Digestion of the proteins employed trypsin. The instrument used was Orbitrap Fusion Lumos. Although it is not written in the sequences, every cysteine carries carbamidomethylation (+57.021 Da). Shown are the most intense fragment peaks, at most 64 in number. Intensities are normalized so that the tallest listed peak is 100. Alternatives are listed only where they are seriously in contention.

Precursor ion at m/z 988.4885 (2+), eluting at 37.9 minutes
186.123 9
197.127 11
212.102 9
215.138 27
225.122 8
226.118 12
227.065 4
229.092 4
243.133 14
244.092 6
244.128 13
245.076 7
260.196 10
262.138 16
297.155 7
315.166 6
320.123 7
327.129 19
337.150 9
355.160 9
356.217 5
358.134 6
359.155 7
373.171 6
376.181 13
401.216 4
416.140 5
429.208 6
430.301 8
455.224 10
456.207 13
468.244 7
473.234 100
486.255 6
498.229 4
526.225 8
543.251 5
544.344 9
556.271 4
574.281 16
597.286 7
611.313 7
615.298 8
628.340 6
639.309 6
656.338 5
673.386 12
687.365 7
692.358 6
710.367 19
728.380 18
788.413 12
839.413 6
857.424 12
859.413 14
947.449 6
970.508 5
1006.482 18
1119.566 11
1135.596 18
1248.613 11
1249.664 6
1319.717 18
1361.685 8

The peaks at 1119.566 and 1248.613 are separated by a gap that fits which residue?
gap=129.047; residue=glutamate (E); residue mass=129.043

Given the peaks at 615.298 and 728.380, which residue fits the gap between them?
A residue mass of 113.084, that of leucine or isoleucine (L/I), matches the observed gap of 113.082.

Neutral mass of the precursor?
It is 1974.962 Da, since (m/z − 1.00728) × 2 gives that value.

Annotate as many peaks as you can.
{"y2 +DK": 262.138, "y3 +N": 376.181, "y4 +P": 473.234, "y5 +T": 574.281, "y6 +L": 687.365, "y8 +GD": 859.413, "y9 +F": 1006.482, "y10 +I": 1119.566, "y11 +E": 1248.613, "y12 +I": 1361.685, "b2 +EI": 243.133, "b5 +EDK": 615.298, "b6 +I": 728.380, "b7 +E": 857.424, "b8 +I": 970.508, "y2-H2O": 244.128, "y3-NH3": 359.155, "y4-H2O": 455.224, "y4-NH3": 456.207, "y5-H2O": 556.271, "b2-H2O": 225.122, "b5-H2O": 597.286, "b6-H2O": 710.367, "b7-H2O": 839.413, "a2": 215.138, "internal PN": 212.102, "internal ED-H2O": 227.065, "internal ED": 245.076, "internal FGD": 320.123, "internal PND": 327.129, "internal EDK-H2O": 355.160, "internal IEI": 356.217, "internal EDK": 373.171, "internal IEDK": 486.255}

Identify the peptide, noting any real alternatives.
EIEDKIEIFGDLTPNDK
Chance of being right: 0.99
Runners-up: none
Likely interfering peptide: GKENNIAIFSIDENGLLK, charge 2, m/z 988.02; its peaks: b2 186.123, y2 260.196, b3 315.166, b4 429.208, y4 430.301, b5 543.251, y5 544.344, b6 656.338, y6 673.386, y7 788.413, y10 1135.596, y12 1319.717